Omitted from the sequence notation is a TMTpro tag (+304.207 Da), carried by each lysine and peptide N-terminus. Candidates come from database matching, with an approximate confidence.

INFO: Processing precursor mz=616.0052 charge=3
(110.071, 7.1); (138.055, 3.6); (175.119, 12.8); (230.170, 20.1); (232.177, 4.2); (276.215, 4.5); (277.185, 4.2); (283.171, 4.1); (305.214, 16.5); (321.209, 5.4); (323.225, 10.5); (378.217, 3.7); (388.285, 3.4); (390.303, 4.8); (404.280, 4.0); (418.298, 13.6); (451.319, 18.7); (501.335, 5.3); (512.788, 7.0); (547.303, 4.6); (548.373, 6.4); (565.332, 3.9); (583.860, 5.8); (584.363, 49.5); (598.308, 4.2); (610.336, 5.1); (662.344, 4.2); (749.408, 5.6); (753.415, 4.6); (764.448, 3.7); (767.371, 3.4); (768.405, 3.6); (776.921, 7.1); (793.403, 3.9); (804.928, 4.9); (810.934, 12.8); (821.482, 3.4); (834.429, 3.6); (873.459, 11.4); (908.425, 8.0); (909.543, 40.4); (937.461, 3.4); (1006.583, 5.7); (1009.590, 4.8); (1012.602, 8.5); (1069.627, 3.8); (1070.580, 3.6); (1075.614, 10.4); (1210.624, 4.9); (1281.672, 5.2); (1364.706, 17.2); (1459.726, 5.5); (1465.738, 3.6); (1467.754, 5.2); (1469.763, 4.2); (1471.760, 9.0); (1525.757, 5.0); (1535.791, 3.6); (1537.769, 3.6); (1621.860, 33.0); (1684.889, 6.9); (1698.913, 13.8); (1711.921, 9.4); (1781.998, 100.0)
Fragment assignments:
  175.12 y1 +R
  909.54 y6
  512.79 y7++ +D
  1210.62 y9 +GE
  1281.67 y10 +A
  418.30 b1 +L
  565.33 b2 +M[Oxidation]
  937.46 b6
  821.48 y5-NH3
  1364.71 y11-CH4SO
  501.34 b2-CH4SO
  873.46 b6-CH4SO
  390.30 a1
  305.21 cleaved tag
Best hit: LM[Oxidation]AGEDASGSKR
Assignment confidence: 99%
Modified residues: oxidation on M2
Formula: C64[13C]14H134N18[15N]4O26S
Mass error: +1.4 ppm
Bonds covered: 6 of 11
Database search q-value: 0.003
Protein match: Zinc finger FYVE domain-containing protein 21 (Zfyve21, Q8VCM3)
Protein positions: 201-212
Species: Mus musculus
Neutral mass: 1844.994 Da
Residues the ladder does not order: G4-E5, A7-K11

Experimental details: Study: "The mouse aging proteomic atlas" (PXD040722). Species: Mus musculus. Recorded for this sample: strain: C57BL/6J; genotype: wild type; mixed in run: ages 6, 15, 24 and 30 months. Digest: trypsin. The instrument used was Orbitrap Fusion Lumos.